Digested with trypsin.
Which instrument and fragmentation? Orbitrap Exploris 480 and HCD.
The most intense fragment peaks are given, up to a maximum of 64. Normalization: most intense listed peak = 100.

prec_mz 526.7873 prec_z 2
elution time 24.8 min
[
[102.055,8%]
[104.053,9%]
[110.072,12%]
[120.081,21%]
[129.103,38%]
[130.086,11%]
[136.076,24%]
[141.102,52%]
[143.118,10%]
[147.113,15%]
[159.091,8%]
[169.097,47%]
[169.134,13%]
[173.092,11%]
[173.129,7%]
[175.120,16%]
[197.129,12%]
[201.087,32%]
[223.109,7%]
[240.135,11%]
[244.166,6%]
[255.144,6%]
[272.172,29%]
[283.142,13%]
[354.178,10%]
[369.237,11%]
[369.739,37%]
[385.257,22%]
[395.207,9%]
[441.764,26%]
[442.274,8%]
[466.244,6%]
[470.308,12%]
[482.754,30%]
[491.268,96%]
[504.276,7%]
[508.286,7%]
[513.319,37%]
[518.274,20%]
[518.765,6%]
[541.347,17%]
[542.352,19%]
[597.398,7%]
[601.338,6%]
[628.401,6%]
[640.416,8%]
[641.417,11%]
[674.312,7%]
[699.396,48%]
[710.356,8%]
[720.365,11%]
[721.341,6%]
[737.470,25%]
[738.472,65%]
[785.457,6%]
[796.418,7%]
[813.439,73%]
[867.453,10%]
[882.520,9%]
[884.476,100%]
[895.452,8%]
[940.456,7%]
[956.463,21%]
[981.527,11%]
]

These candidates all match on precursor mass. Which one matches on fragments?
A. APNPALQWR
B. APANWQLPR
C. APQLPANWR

Option B, APANWQLPR. Matched ions (b and y): 6 for A, 12 for B and 5 for C.

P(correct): 99%
Annotated peaks: a2 (141.102) | immonium W (159.091) | b2 (169.097) | y1 (175.120) | b3 (240.135) | y2-NH3 (255.144) | y2 (272.172) | int. PAN (283.142) | b4 (354.178) | y3 (385.257) | y8-NH3^2+ (482.754) | y8^2+ (491.268) | y4 (513.319) | precursor-NH3^2+ (518.274) | y5 (699.396) | y6-NH3 (796.418) | y6 (813.439) | y7-NH3 (867.453) | y7 (884.476) | y8 (981.527)